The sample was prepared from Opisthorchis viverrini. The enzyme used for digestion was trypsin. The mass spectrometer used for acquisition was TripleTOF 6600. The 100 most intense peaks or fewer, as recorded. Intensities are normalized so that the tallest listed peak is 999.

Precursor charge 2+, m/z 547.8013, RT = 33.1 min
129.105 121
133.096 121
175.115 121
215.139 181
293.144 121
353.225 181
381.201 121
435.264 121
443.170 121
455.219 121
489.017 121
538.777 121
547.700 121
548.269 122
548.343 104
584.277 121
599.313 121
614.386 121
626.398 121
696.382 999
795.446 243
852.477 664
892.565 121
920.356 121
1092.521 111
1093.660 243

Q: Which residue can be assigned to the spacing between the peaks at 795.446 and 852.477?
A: The residue matching the gap of 57.031 is glycine (G), residue mass 57.021.

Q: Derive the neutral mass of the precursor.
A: It is 1093.588 Da, since (m/z − 1.00728) × 2 gives that value.

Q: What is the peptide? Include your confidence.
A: ELGVNFFIR (99%)

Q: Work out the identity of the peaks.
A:
| m/z | ion |
|---|---|
| 435.264 | y3 |
| 696.382 | y5 |
| 795.446 | y6 |
| 852.477 | y7 |
| 215.139 | a2 |

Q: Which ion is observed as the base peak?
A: For m/z 696.382, the assignment is y5: the last 5 residues (NFFIR), charge 1+.

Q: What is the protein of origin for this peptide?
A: Cytosolic fatty-acid binding proteins domain-containing protein (T265_00140, A0A075AK05), residues 90 to 98; number of other genes with the same peptide: 1.

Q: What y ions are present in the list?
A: y3, y5, y6 and y7.

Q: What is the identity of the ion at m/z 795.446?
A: The signal at m/z 795.446 corresponds to y6, namely the last 6 residues (VNFFIR), charge 1+.